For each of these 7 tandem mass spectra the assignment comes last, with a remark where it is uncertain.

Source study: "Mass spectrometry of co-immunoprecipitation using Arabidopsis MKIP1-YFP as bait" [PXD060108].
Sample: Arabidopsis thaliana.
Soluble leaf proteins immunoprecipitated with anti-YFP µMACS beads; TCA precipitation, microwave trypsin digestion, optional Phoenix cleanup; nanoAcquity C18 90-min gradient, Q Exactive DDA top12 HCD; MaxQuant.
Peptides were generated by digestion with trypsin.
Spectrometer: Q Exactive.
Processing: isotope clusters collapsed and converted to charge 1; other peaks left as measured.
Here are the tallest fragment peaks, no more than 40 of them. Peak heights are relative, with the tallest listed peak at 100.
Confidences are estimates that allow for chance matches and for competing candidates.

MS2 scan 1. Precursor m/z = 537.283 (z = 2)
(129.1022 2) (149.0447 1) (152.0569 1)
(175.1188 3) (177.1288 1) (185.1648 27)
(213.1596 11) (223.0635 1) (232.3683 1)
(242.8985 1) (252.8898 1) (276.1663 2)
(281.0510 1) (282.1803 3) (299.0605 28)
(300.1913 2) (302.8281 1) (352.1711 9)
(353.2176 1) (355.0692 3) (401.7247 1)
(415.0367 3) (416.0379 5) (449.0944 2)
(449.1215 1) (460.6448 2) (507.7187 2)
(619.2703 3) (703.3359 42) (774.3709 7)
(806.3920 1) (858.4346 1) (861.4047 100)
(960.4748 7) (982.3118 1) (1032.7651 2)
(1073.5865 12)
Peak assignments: 175.1188 is y1; 185.1648 is a2; 213.1596 is b2; 276.1663 is y2; 282.1803 is b3-18; 300.1913 is b3; 352.1711 is y6^2; 353.2176 is b4-18; 703.3359 is y6; 774.3709 is y7; 861.4047 is y8; 960.4748 is y9
First choice: IVSAPSNETR
Confidence: 99%

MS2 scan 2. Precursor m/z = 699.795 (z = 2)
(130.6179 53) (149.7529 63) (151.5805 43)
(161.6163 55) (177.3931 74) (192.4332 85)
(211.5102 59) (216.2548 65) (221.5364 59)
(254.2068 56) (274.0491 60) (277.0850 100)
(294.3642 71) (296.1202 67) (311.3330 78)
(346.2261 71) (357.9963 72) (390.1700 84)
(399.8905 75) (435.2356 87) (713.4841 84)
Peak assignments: 277.0850 is b2; 390.1700 is b3; 435.2356 is y3
First choice: M[Oxidation]ELEDNDTPYR
Confidence: 90%

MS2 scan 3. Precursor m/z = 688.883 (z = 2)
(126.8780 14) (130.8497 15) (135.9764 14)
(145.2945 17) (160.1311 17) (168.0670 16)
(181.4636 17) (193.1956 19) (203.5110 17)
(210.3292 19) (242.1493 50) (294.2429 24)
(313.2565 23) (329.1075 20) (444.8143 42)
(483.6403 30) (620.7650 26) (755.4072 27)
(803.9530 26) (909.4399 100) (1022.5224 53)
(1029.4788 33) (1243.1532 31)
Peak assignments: 242.1493 is b2; 909.4399 is y8; 1022.5224 is y9
First choice: LQLLGESNFISR
Confidence: 90%

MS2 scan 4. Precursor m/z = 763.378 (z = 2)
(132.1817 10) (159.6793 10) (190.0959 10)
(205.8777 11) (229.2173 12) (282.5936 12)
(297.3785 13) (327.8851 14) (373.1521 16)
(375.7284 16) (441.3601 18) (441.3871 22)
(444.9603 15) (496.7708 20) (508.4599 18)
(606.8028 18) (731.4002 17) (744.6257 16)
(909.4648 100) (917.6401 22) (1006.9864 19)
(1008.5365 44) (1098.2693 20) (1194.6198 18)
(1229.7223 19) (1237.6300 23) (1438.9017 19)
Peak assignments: 909.4648 is y9; 1008.5365 is y10; 1237.6300 is y12
First choice: SSNTQVGGAFESLTK
Confidence: 60%

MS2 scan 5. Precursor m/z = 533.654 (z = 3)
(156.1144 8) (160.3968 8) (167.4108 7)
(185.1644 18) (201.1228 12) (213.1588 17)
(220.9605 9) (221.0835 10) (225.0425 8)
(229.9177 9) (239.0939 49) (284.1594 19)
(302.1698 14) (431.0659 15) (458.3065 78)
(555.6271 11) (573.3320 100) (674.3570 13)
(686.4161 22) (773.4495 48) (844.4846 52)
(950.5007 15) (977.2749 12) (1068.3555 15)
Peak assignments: 185.1644 is a2; 201.1228 is internal-VT; 213.1588 is b2; 284.1594 is internal-TSL-18; 302.1698 is internal-TSL; 458.3065 is y4; 573.3320 is y5; 686.4161 is y6; 773.4495 is y7; 844.4846 is y8
First choice: IVTSLLQASLDGLLR
Confidence: 90%

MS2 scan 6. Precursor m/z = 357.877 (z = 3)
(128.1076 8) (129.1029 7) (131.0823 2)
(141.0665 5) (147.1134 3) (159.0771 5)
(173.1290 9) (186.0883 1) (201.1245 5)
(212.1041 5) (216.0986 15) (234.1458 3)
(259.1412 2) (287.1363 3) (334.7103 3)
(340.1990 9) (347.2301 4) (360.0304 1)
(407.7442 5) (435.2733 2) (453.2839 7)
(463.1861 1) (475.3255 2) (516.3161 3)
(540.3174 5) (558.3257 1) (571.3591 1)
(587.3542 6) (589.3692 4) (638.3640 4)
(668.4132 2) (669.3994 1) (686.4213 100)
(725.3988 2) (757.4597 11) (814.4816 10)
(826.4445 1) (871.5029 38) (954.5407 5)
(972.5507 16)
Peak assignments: 129.1029 is y1-18; 131.0823 is internal-TG-28; 141.0665 is internal-TG-18; 147.1134 is y1; 159.0771 is internal-TG; 173.1290 is a2; 186.0883 is internal-GGA; 201.1245 is b2; 212.1041 is internal-PN; 216.0986 is internal-TGG; 234.1458 is y2; 287.1363 is internal-TGGA; 334.7103 is y6-18^2; 340.1990 is internal-PNK; 347.2301 is y3; 407.7442 is y8^2; 453.2839 is internal-PNKL; 475.3255 is y4; 540.3174 is internal-PNKLS; 571.3591 is y5-18; 589.3692 is y5; 668.4132 is y6-18; 669.3994 is y6-17; 686.4213 is y6; 725.3988 is b8; 757.4597 is y7; 814.4816 is y8; 871.5029 is y9; 954.5407 is y10-18; 972.5507 is y10
First choice: VTGGAPNKLSK
Confidence: 99%

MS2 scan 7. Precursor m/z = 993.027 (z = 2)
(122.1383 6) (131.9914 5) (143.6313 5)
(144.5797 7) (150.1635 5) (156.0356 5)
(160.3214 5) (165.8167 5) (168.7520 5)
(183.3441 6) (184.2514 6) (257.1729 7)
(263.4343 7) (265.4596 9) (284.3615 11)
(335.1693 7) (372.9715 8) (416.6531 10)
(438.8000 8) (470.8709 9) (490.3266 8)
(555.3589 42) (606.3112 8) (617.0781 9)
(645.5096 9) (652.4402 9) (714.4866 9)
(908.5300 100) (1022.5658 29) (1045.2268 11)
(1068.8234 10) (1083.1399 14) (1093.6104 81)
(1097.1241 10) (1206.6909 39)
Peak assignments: 555.3589 is y5; 908.5300 is y9; 1022.5658 is y10; 1093.6104 is y11; 1206.6909 is y12
First choice: SVVESNYLANPANAPGILR
Confidence: 90%